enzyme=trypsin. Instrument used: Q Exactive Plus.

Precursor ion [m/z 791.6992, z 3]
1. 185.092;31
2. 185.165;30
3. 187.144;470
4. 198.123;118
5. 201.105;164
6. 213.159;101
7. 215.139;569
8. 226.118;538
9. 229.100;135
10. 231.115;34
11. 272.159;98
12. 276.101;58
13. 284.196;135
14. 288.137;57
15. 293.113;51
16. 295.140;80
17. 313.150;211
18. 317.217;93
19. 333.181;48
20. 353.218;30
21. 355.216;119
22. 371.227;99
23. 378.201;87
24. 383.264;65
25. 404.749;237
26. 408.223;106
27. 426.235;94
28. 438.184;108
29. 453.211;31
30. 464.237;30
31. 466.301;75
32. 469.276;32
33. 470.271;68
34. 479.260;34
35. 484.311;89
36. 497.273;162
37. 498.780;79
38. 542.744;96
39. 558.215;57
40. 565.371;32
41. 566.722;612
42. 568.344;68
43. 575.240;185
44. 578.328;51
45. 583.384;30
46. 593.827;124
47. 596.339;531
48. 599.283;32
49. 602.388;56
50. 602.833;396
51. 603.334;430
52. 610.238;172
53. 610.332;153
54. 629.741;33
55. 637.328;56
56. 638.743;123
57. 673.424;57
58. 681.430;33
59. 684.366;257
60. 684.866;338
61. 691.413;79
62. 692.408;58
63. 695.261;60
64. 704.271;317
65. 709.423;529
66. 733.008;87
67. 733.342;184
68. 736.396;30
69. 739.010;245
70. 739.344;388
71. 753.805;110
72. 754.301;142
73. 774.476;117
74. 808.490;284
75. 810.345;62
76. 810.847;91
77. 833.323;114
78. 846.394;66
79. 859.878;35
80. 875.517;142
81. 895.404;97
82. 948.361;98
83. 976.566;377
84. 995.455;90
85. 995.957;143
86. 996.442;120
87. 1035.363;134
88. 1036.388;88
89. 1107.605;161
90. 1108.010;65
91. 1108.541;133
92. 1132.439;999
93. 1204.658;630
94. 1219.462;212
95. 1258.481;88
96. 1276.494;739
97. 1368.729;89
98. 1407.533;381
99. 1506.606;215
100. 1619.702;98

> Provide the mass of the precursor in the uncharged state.
Result 2372.076 Da; calc: (m/z − 1.00728) × 3.

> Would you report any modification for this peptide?
Yes, this peptide has carbamidomethylation on C20.

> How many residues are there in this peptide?
22 amino acid residues.

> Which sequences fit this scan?
SAPQSLAVIVMGSPSDEEHC(cam)MK 98%

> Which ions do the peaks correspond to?
  272.159 int(SLA)
  276.101 int(MGS)
  284.196 int(LAV)
  288.137 int(VMG)
  295.140 int(PQS-H2O)
  313.150 int(PQS)
  371.227 int(SLAV)
  383.264 int(AVIV)
  426.235 int(PQSL)
  438.184 y3
  453.211 b5-H2O
  497.273 int(PQSLA)
  558.215 y4-NH3
  566.722 y9++
  575.240 y4
  596.339 int(PQSLAV)
  610.238 y10++
  629.741 y11-H2O++
  637.328 b7-H2O
  638.743 y11++
  695.261 y12-H2O++
  704.271 y12++
  736.396 b8-H2O
  739.010 y20+++
  739.344 y20+++ 13C
  753.805 y13++
  754.301 y13++ 13C
  810.345 y14++
  810.847 y14++ 13C
  833.323 y6
  859.878 y15++
  895.404 y16++
  948.361 y7
  995.455 y18++
  995.957 y18++ 13C
  1108.010 y20++
  1132.439 y9
  1219.462 y10
  1258.481 y11-H2O
  1276.494 y11
  1407.533 y12
  1506.606 y13
  1619.702 y14